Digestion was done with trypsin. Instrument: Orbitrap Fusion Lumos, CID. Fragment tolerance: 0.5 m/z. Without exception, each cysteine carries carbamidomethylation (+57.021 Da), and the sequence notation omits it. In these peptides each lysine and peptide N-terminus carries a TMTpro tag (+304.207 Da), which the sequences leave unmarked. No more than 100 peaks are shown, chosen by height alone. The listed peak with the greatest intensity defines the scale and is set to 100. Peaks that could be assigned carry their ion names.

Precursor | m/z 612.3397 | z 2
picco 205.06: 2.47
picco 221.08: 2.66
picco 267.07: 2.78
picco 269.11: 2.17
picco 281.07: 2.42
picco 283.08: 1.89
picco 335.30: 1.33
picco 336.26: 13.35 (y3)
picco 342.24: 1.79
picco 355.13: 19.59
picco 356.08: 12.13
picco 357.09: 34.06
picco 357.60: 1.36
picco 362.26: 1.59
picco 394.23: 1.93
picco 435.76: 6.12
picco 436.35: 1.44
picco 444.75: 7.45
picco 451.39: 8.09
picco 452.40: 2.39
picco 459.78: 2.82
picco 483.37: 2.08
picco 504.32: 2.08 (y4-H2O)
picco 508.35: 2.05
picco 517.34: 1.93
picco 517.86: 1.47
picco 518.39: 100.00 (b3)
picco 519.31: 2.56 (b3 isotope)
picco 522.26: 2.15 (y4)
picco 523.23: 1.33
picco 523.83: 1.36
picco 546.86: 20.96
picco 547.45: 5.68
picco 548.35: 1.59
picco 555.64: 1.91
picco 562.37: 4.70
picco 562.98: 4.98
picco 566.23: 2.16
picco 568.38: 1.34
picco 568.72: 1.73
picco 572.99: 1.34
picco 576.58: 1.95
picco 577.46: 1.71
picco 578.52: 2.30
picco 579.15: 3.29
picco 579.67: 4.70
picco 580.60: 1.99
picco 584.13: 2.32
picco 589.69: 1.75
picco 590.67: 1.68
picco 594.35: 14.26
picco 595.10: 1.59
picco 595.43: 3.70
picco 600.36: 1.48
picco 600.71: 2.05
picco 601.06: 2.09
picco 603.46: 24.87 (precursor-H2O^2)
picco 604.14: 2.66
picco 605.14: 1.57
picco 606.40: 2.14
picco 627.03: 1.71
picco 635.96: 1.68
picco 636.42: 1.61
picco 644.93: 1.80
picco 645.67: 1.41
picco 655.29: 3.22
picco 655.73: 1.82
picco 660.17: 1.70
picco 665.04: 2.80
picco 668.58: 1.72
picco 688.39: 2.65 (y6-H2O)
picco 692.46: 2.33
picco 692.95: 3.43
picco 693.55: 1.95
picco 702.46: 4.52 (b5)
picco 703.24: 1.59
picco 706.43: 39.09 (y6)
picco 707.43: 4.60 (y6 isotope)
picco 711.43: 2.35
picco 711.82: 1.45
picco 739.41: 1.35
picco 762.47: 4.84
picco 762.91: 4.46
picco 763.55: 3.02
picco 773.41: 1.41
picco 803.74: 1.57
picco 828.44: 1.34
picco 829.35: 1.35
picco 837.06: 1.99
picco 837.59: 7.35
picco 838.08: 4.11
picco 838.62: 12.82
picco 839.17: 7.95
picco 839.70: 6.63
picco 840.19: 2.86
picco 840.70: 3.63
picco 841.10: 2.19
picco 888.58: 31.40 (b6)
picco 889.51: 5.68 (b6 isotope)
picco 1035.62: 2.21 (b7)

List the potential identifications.
* GGVPSWFGL (prob. 95%)

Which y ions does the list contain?
y3, y4 and y6.

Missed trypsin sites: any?
Missed cleavages: none.